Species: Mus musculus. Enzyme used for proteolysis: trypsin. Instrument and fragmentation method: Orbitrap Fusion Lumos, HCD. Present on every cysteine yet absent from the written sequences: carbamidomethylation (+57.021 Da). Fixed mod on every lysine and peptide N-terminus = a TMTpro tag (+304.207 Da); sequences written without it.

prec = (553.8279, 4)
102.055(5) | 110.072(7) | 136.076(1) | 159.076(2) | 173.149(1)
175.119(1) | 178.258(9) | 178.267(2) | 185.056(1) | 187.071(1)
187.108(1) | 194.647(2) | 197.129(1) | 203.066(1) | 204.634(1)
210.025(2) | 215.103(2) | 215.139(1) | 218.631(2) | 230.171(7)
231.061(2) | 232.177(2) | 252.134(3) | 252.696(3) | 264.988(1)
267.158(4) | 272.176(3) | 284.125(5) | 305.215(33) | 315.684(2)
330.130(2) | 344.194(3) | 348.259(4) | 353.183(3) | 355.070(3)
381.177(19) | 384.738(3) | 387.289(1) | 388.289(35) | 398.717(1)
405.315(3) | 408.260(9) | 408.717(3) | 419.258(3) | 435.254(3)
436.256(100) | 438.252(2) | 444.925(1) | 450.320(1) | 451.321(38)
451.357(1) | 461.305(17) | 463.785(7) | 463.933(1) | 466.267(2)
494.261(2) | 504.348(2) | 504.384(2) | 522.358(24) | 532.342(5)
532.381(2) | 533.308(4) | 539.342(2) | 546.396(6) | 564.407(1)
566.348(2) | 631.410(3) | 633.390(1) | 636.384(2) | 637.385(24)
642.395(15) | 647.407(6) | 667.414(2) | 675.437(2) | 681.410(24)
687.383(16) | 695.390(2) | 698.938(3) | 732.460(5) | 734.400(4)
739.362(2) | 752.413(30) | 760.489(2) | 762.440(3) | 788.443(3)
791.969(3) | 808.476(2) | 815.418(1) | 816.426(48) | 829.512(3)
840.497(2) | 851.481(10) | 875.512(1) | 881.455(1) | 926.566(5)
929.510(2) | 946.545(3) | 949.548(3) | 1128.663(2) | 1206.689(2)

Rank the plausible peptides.
MPPGEIKVDDAK - 99%

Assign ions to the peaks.
102.055,imm E
159.076,int(GE-CO)
187.071,int(GE)
187.108,int(VD-CO)
203.066,int(DD-CO)
215.103,int(VD)
231.061,int(DD)
252.134,int(PPG)
284.125,int(PGE)
305.215,cleaved tag
330.130,int(VDD)
381.177,int(PPGE)
408.260,a1+
436.256,b1+
451.321,y1+
494.261,int(PPGEI)
504.348,y2-H2O+
504.384,int(KV-CO)
522.358,y2+
532.381,int(KV)
533.308,b2+
546.396,int(IK)
633.390,y6-H2O++
637.385,y3+
642.395,y6++
647.407,int(KVD)
675.437,int(EIK)
681.410,b7++
687.383,b4+
698.938,y7++
732.460,int(GEIK)
734.400,y4-H2O+
752.413,y4+
760.489,int(IKVD)
791.969,y9++
816.426,b5+
829.512,int(PGEIK)
840.497,y10++
851.481,y5+
926.566,int(PPGEIK)
929.510,b6+